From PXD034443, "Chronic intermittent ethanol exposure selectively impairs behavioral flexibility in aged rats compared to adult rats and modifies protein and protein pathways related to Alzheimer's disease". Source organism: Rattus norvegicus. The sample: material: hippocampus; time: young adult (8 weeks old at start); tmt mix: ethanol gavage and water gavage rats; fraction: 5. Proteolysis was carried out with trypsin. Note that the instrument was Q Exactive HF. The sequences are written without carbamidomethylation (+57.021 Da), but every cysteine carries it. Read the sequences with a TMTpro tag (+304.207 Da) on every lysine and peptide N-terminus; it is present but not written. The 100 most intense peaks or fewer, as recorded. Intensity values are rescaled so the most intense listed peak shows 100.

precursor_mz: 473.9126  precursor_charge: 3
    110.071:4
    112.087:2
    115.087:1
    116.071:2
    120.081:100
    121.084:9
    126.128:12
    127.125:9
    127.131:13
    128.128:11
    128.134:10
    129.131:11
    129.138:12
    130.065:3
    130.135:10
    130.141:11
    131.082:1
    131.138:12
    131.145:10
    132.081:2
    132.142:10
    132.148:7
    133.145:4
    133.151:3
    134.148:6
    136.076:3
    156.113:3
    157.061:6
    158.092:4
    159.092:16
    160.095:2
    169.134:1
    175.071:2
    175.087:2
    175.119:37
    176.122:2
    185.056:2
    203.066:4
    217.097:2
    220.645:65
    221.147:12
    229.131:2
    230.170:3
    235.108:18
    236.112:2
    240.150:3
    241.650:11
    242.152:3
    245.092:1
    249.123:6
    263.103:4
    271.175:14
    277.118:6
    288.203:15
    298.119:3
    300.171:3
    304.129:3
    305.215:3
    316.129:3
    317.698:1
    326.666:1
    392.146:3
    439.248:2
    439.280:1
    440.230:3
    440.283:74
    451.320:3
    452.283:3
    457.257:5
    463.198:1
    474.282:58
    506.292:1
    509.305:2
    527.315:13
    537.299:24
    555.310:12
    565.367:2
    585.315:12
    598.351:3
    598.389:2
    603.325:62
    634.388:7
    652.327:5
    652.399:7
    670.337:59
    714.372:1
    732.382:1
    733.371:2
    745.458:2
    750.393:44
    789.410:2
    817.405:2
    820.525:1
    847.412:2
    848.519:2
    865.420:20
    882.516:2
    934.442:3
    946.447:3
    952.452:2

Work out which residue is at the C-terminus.
The residue is arginine (R).

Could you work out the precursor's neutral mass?
That works out to 1418.716 Da: (m/z − 1.00728) × 3.

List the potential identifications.
YSDFEWLR
Probability: 99%

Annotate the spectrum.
{"120.08": "imm F", "440.28": "a1", "603.33": "y4", "670.34": "b3", "750.39": "y5", "175.12": "y1", "537.30": "b2-H2O", "865.42": "y6", "235.11": "int. DF-CO", "159.09": "imm W", "288.20": "y2", "271.18": "y2-NH3", "527.32": "a2", "127.13": "reporter ion", "555.31": "b2", "585.32": "y4-H2O", "131.14": "reporter ion", "126.13": "reporter ion", "129.14": "reporter ion", "128.13": "reporter ion", "129.13": "reporter ion", "130.14": "reporter ion", "131.15": "reporter ion", "130.14": "reporter ion", "128.13": "reporter ion", "132.14": "reporter ion", "121.08": "imm F 13C", "127.13": "reporter ion", "132.15": "reporter ion", "249.12": "int. FE-CO", "134.15": "reporter ion", "277.12": "int. FE", "457.26": "y3-NH3", "652.33": "b3-H2O", "133.15": "reporter ion", "158.09": "y1-NH3", "203.07": "int. SD", "263.10": "int. DF", "305.22": "whole tag", "133.15": "reporter ion", "316.13": "int. EW", "392.15": "int. DFE", "934.44": "y7-H2O", "298.12": "int. EW-H2O", "300.17": "int. WL", "136.08": "imm Y", "946.45": "b5", "847.41": "y6-H2O", "175.07": "int. SD-CO", "176.12": "y1 13C", "817.41": "b4", "236.11": "int. DF-CO 13C", "952.45": "y7", "112.09": "imm R-NH3", "229.13": "y3-NH3²⁺", "789.41": "a4", "185.06": "int. SD-H2O", "160.10": "imm W 13C", "733.37": "y5-NH3", "463.20": "int. FEW", "732.38": "y5-H2O"}

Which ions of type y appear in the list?
y1, y2, y4, y5, y6 and y7.

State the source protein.
Sorting nexin-3 (Snx3, Q5U211), residues 71 to 78.